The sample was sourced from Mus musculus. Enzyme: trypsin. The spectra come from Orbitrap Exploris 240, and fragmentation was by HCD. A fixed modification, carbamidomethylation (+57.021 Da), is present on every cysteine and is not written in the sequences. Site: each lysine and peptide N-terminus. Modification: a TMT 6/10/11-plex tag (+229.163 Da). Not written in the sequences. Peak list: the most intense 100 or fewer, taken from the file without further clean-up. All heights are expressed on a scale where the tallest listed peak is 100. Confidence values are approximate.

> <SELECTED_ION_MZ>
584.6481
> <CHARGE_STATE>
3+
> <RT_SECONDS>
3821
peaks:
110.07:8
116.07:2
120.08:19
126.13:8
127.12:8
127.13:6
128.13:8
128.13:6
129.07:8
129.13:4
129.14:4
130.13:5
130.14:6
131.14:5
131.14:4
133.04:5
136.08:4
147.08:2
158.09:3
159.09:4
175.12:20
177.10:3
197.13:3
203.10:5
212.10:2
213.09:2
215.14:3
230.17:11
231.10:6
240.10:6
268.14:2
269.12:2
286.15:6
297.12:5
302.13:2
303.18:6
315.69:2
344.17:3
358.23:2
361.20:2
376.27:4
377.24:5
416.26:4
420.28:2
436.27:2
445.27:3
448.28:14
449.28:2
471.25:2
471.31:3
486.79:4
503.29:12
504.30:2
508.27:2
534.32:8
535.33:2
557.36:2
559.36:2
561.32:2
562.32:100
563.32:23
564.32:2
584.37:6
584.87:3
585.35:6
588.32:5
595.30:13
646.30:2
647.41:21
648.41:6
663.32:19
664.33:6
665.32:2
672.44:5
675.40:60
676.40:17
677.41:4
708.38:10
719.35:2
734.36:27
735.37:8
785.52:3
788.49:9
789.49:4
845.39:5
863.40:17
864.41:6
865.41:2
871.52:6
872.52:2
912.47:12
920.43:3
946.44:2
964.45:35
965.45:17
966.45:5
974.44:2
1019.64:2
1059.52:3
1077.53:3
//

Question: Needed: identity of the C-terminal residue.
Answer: Residue: arginine (R).

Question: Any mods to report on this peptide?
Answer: No, there is none to report.

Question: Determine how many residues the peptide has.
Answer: It has 13 residues.

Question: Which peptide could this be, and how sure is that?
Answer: FANILTEACSLQR
Reliability: 0.99
Runners-up: none in contention

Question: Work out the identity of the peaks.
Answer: 120.08 -> Imm-F, 126.13 -> reporter, 127.12 -> reporter, 127.13 -> reporter, 128.13 -> reporter, 128.13 -> reporter, 129.13 -> reporter, 129.14 -> reporter, 130.13 -> reporter, 130.14 -> reporter, 131.14 -> reporter, 131.14 -> reporter, 133.04 -> Imm-C(cam), 158.09 -> y1-NH3, 175.12 -> y1, 197.13 -> int. LT-H2O, 203.10 -> int. TE-CO, 213.09 -> int. TE-H2O, 215.14 -> int. LT, 230.17 -> cleaved tag, 231.10 -> int. TE, 286.15 -> y2-NH3, 302.13 -> int. TEA, 303.18 -> y2, 377.24 -> b1, 416.26 -> y3, 420.28 -> a2, 448.28 -> b2, 449.28 -> b2 iso1, 503.29 -> y4, 504.30 -> y4 iso1, 534.32 -> a3, 535.33 -> a3 iso1, 562.32 -> b3, 563.32 -> b3 iso1, 564.32 -> b3 iso2, 646.30 -> y5-NH3, 647.41 -> a4, 648.41 -> a4 iso1, 663.32 -> y5, 664.33 -> y5 iso1, 665.32 -> y5 iso2, 675.40 -> b4, 676.40 -> b4 iso1, 677.41 -> b4 iso2, 734.36 -> y6, 735.37 -> y6 iso1, 788.49 -> b5, 789.49 -> b5 iso1, 845.39 -> y7-H2O, 863.40 -> y7, 864.41 -> y7 iso1, 865.41 -> y7 iso2, 871.52 -> b6-H2O, 872.52 -> b6-H2O iso1, 946.44 -> y8-H2O, 964.45 -> y8, 965.45 -> y8 iso1, 966.45 -> y8 iso2, 1059.52 -> y9-H2O, 1077.53 -> y9